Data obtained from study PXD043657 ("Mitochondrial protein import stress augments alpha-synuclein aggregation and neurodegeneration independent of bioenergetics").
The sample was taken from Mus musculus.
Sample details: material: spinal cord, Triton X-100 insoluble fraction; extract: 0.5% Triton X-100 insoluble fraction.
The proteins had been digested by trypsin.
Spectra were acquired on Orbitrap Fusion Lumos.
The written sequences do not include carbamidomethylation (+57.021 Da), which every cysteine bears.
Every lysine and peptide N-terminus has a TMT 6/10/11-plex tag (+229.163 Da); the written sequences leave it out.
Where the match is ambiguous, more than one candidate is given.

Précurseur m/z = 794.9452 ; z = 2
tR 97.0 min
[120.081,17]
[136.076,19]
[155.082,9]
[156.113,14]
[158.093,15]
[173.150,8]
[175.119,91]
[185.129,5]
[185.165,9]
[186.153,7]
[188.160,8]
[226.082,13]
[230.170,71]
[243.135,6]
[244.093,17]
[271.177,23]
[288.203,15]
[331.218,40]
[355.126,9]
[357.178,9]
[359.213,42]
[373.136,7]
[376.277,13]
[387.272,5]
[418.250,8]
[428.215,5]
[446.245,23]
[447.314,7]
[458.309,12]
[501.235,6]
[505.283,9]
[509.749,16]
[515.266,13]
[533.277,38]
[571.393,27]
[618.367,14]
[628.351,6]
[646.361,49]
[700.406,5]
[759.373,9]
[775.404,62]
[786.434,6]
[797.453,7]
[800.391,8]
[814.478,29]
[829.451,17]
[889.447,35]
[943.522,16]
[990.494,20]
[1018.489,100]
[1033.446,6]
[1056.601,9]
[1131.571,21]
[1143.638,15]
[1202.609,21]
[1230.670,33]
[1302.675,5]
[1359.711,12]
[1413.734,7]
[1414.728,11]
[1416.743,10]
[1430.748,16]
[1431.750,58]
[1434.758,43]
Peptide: ESSIENEIAVLR
Match confidence: near certain
Mods: only the fixed ones
Monoisotopic mass: 1587.8671 Da
Backbone bonds with an ion: 11 of 11
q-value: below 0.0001
Order taken from the database: none
Peak labels: b7+ 1018.49, y1+ 175.12, intact tag 230.17, b5+ 775.40, b4+ 646.36, b1+ 359.21, a1+ 331.22, b3+ 533.28, b6+ 889.45, y11+ 1230.67, y7+ 814.48, y5+ 571.39, y2-NH3+ 271.18, b2+ 446.25, b8+ 1131.57, b9+ 1202.61, a7+ 990.49, internal EN 244.09, y8+ 943.52, y1-NH3+ 158.09, y2+ 288.20, y10+ 1143.64, a4+ 618.37, b3-H2O+ 515.27, internal EN-H2O 226.08, y4+ 458.31, y9+ 1056.60, internal IEN 357.18, a3+ 505.28, internal ENE-H2O 355.13, a2+ 418.25, y7-NH3+ 797.45, internal ENE 373.14, internal IE 243.14, p-NH3++ 786.43, b4-H2O+ 628.35, internal NEIA 428.22, internal IA 185.13, y3+ 387.27